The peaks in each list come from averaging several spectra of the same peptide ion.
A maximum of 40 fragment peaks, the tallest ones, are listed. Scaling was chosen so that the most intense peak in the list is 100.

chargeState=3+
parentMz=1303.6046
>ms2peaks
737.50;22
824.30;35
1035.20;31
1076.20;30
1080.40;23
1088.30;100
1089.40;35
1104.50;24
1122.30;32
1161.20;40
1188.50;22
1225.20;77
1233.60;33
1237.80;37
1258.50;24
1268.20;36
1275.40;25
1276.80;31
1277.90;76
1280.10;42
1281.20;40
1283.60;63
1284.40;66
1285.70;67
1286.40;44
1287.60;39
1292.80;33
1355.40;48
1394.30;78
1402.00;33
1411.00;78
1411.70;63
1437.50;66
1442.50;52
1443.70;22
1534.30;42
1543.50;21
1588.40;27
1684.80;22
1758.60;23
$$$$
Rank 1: FATSC[+57.0215]M[+15.9949]TGYSPQLQGLSSGGLGSYSPAVTYSPVSGYSK, probability 90%
PTMs: carbamidomethylation on C5 and oxidation on M6; Molecular formula: C171H258N42O59S2
Labelled peaks: 737.50 y(7); 824.30 y(8) +S; 1088.30 y(10) +TY; 1258.50 y(12) +AV; 1355.40 y(13) +P; 1442.50 y(14) +S; 1076.20 y(22)++; 1161.20 y(24)++ +GL; 1225.20 y(25)++ +Q; 1394.30 y(28)++ +PQL; 1437.50 y(29)++ +S; 1035.20 b(9); 1122.30 b(10) +S; 1588.40 b(14); 1758.60 b(16) +GL; 1080.40 b(21)++; 1277.90 b(25)++; 1411.00 b(28)++ +PAV; 1543.50 b(30)++ +TY; 1684.80 b(33)++ +SPV; 1402.00 b(28)-H2O++; 1534.30 b(30)-H2O++; 1089.40 y(10) 13C; 1443.70 y(14) 13C

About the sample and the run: Biological source: Rattus norvegicus. The fragments were produced by CID. The fragment scans are low resolution (about ±0.5 m/z).